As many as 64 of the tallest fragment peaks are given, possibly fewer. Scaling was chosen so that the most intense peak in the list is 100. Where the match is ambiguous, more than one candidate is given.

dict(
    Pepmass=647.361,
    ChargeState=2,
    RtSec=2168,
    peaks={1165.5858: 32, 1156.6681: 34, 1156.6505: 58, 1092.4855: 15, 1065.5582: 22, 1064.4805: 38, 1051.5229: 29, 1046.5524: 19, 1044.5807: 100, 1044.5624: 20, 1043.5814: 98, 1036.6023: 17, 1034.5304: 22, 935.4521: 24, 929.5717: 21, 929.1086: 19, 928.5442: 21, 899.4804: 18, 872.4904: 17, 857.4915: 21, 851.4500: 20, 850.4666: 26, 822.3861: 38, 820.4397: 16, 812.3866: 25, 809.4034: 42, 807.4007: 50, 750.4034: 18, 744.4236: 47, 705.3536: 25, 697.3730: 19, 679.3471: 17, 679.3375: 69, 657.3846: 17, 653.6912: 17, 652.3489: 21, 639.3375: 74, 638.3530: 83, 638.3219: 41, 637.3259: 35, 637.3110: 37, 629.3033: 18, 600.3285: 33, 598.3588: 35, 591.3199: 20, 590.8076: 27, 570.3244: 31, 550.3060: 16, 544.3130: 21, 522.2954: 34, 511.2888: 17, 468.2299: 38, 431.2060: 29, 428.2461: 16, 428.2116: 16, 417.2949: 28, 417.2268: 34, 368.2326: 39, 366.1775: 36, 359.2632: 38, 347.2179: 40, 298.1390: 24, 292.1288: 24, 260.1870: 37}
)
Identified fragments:
y3: 359.2632
y7: 744.4236
y9: 928.5442
y10: 1043.5814
y10^2: 522.2954
y11: 1156.6505
b3: 366.1775
b5: 550.3060
b6: 679.3375
b7: 807.4007
b9: 935.4521
b9^2: 468.2299
b10: 1034.5304
y6-NH3: 598.3588
y11-NH3^2: 570.3244
b8-NH3^2: 431.2060
precursor-H2O^2: 638.3530
y10+i: 1044.5807
Putative peptide: HLDALEQAGVIK (0.99)
Chemical formula: C57H96N16O18; Calculated mass: 1292.7089 Da; Intensity explained: 41%; Bond coverage: 8 of 11; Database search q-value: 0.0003; Protein: Uncharacterized protein (NEF87_004531, A0ABY6HY18); Residues: 86-97; Organism: Candidatus Lokiarchaeum; Precursor neutral mass: 1292.707 Da

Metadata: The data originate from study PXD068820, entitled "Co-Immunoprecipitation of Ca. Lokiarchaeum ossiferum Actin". Taxonomy: Candidatus Lokiarchaeum ossiferum. The sample: material: formaldehyde-crosslinked cell lysate; treatment: anti-Lokiactin antibody pull-down; extract: immunoprecipitation, on-bead digest. Digestion of the proteins employed trypsin. Instrument for these spectra: timsTOF HT.